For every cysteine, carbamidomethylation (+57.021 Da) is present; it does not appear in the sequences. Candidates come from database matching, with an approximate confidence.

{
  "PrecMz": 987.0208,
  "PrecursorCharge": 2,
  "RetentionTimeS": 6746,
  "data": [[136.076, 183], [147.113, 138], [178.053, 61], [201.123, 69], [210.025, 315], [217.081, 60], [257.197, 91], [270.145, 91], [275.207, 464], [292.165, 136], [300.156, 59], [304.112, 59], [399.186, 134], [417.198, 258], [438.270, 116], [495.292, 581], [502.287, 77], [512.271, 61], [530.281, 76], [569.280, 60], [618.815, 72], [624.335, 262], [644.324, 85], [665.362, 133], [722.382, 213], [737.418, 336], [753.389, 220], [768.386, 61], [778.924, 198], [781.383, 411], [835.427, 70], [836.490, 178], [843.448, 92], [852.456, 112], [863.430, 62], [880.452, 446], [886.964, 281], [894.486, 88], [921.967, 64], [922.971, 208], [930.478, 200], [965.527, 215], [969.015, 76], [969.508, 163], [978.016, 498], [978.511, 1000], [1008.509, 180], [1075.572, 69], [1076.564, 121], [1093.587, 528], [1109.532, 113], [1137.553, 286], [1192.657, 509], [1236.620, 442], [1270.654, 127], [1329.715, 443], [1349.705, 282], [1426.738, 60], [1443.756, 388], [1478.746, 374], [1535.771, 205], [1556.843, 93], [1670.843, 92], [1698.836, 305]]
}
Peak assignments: y1+ (147.113), y2+ (275.207), y3+ (438.270), y4+ (495.292), y5+ (624.335), y6+ (737.418), y7+ (836.490), y8+ (965.527), y9+ (1093.587), y10+ (1192.657), y11+ (1329.715), y11++ (665.362), y12+ (1443.756), y12++ (722.382), y13+ (1556.843), y13++ (778.924), y14++ (843.448), y15++ (886.964), y16++ (930.478), b2+ (201.123), b4+ (417.198), b5+ (530.281), b6+ (644.324), b7+ (781.383), b8+ (880.452), b9+ (1008.509), b10+ (1137.553), b10++ (569.280), b11+ (1236.620), b11++ (618.815), b12+ (1349.705), b13+ (1478.746), b14+ (1535.771), b14++ (768.386), b15+ (1698.836), y2-H2O+ (257.197), y9-H2O+ (1075.572), y9-NH3+ (1076.564), y12-NH3+ (1426.738), y16-NH3++ (921.967), b3-H2O+ (270.145), b4-H2O+ (399.186), b5-H2O+ (512.271), b8-NH3+ (863.430), a5+ (502.287), a7+ (753.389), a8+ (852.456), a15+ (1670.843), p-H2O++ (978.016), p-NH3++ (978.511), SE internal (217.081), YK internal (292.165), LEG internal (300.156), SSE internal (304.112), imm. Y (136.076)
Proposed peptide: LSSELNHVQEVLEGYKK
Reliability: near certain
Runners-up: none
Mods: none
Formula: C87H141N23O29
Theoretical neutral mass: 1972.0266 Da
Intensity explained: 91%
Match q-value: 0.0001
Precursor neutral mass: 1972.027 Da
Stretches of unproven order: none

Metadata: Species in the dataset: Homo sapiens and Mus musculus. The protein sample was treated with trypsin for digestion. The mass spectrometer was Q Exactive.